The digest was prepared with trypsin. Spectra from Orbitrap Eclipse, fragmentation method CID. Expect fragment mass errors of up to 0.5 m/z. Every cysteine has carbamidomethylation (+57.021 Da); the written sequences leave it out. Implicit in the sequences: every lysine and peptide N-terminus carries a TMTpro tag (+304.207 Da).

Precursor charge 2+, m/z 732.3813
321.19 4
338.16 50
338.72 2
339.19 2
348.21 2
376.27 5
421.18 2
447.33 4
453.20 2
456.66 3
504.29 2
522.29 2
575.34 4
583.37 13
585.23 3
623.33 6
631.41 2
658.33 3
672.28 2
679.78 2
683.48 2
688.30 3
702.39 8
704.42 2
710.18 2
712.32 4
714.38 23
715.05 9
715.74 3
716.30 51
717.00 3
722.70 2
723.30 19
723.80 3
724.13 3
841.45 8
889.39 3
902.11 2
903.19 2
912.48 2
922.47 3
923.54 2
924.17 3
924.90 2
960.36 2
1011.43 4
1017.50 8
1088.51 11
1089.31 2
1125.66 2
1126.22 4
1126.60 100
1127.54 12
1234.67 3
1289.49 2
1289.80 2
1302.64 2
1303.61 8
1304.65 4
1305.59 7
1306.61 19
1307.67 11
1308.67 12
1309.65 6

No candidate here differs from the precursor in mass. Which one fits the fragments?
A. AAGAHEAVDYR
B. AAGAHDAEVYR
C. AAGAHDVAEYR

AAGAHEAVDYR, option A. How many b and y ions does each candidate match? 19 for A, 12 for B and 12 for C.

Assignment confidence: confident
Explained peaks: 1126.60 is b9, 338.16 is y2, 723.30 is precursor-H2O²⁺, 1127.54 is b9 M+1, 1088.51 is y10, 841.45 is b6, 1017.50 is y9, 623.33 is y5, 376.27 is b1, 447.33 is b2, 575.34 is b4, 1011.43 is b8, 321.19 is y2-NH3, 712.32 is b5, 889.39 is y7, 912.48 is b7, 1089.31 is y10 M+1, 453.20 is y3, 504.29 is b3